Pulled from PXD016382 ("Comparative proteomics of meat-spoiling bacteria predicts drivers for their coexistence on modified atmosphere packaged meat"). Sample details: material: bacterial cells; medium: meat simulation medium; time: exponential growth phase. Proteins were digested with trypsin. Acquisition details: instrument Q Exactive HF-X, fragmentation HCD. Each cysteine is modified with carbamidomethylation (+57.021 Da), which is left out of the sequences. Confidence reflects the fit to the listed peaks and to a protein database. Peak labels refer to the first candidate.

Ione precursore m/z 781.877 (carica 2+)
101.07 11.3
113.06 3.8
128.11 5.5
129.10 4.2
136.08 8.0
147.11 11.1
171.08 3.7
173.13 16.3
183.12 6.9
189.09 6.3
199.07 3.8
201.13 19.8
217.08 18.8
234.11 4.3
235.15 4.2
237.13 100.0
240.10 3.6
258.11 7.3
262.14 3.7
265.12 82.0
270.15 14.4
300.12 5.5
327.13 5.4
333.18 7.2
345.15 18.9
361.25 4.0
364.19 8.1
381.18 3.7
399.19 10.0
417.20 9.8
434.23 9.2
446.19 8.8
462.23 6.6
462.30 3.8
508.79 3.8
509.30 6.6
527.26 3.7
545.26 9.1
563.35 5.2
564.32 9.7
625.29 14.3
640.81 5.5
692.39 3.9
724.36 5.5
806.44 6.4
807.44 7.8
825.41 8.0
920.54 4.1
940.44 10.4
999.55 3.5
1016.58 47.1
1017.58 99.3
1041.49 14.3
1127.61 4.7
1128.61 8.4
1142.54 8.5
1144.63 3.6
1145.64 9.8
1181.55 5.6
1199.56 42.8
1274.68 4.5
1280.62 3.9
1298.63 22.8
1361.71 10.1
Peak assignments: 237.13 a2, 265.12 b2, 1199.56 y11, 1298.63 y12, 217.08 int. TD, 625.29 y5, 1041.49 y9, 147.11 y1, 940.44 y8, 1142.54 y10, 364.19 b3, 136.08 imm Y, 825.41 y7, 333.18 y3, 462.23 y4, 189.09 int. TD-CO, 1181.55 y11-H2O, 640.81 y12-H2O(2+), 724.36 y6, 129.10 y1-H2O, 1280.62 y12-H2O, 199.07 int. TD-H2O, 262.14 y2
Leading candidate: TYVGTTDTVYEADK 99%
PTMs: none
Calculated mass: 1561.7148 Da
Matched intensity: 48%
Backbone bonds with an ion: 12 of 13
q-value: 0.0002
Observed mass: 1561.739 Da
Residues whose order the peaks leave open: T1-Y2
Looks chimeric with: VTSEQPLNETTTIK [z=2] - 201.13 b2, 361.25 y3, 417.20 b4, 462.30 y4, 545.26 b5, 563.35 y5, 692.39 y6, 806.44 y7, 1016.58 y9, 1144.63 y10